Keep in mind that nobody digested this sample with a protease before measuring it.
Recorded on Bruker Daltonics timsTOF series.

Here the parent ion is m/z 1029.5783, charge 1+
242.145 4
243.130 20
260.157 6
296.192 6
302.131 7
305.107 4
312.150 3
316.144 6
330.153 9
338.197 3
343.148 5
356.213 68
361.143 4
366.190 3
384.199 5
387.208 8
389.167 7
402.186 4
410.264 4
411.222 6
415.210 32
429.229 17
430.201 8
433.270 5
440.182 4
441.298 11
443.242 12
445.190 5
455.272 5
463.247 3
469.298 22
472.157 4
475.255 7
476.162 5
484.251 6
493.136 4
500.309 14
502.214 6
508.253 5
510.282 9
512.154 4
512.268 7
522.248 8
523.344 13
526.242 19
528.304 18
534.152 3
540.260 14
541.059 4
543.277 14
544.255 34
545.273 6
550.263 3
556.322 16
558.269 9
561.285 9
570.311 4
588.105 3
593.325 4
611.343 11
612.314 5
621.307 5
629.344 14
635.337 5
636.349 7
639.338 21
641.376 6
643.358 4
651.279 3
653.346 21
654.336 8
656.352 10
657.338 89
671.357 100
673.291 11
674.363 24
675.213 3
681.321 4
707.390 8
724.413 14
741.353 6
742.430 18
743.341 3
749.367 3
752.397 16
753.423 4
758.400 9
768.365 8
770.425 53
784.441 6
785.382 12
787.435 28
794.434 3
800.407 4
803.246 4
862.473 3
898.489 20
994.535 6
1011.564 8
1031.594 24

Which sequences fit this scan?
IEILSDVQL
Confidence: near certain, 99%

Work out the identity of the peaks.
[(242.145, "y2-H2O"), (243.130, "b2"), (260.157, "y2"), (302.131, "int. SDV"), (316.144, "int. LSD"), (356.213, "b3"), (415.210, "int. LSDV"), (429.229, "int. ILSD"), (441.298, "a4"), (443.242, "int. EILS"), (469.298, "b4"), (543.277, "y5-H2O"), (544.255, "y5-NH3"), (556.322, "b5"), (561.285, "y5"), (643.358, "a6"), (653.346, "b6-H2O"), (656.352, "y6-H2O"), (657.338, "y6-NH3"), (671.357, "b6"), (674.363, "y6"), (742.430, "a7"), (752.397, "b7-H2O"), (770.425, "b7"), (787.435, "y7"), (898.489, "b8"), (1011.564, "precursor-H2O")]

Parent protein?
Putative ribosomal protein uL10-like (RPLP0P6, Q8NHW5), residues 152 to 160 (shared; other genes: 1).

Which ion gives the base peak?
The peak at m/z 671.357 is assigned to b6, which represents the first 6 residues (IEILSD), charge 1+.

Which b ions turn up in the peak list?
b2, b3, b4, b5, b6, b7 and b8.

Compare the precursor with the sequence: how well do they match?
The calculated m/z equals 1029.5827; accordingly, the error equals -4.2 ppm.